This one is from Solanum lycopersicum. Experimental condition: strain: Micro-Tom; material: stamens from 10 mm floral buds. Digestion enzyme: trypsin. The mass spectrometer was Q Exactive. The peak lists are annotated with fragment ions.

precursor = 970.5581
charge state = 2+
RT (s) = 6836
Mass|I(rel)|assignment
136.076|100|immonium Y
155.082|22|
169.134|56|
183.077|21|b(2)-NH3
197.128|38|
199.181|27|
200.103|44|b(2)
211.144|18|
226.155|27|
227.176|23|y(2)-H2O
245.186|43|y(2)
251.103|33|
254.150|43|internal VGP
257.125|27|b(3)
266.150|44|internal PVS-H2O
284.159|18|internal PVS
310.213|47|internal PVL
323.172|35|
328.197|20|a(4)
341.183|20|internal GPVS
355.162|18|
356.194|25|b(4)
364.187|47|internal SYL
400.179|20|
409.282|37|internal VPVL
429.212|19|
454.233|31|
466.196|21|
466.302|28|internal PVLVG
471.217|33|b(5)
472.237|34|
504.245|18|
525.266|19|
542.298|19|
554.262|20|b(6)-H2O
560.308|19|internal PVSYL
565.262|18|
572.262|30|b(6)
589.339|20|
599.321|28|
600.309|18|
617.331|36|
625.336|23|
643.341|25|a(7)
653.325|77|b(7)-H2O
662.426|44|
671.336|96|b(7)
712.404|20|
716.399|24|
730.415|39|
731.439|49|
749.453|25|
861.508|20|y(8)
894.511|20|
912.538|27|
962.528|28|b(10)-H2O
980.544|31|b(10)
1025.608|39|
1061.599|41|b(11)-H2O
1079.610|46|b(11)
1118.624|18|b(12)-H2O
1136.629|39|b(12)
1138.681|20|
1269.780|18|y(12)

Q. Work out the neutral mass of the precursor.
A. Multiplying (m/z − 1.00728) by 2 gives a neutral mass of 1939.102 Da.

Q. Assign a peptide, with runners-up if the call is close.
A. AQGVDTVPVLVGPVSYLLL, probability 99%